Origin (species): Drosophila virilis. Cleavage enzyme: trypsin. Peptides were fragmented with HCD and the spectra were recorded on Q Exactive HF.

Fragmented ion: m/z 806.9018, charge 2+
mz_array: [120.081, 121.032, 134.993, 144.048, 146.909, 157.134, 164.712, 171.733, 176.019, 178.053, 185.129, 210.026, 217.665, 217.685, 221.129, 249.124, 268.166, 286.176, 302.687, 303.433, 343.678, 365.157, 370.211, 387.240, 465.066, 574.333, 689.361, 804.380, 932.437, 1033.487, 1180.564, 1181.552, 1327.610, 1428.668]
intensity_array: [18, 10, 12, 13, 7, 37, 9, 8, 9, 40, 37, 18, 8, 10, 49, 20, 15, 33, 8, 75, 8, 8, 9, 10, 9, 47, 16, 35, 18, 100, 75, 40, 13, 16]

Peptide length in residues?
Residues: 14.

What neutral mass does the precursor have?
1611.789 Da, where the mass equals 2 times (m/z − 1.00728).

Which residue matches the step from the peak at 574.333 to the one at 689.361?
Difference 115.028, in line with aspartate (D) (residue mass 115.027).

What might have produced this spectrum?
AITFFTQDDTANLR (high)

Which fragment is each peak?
mz,ion
1033.487,y9
1180.564,y10
221.129,internal TF-CO
574.333,y5
185.129,b2
157.134,a2
804.380,y7
286.176,b3
249.124,internal TF
932.437,y8
120.081,imm F
1428.668,y12
689.361,y6
268.166,b3-H2O
1327.610,y11

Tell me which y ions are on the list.
y5, y6, y7, y8, y9, y10, y11 and y12.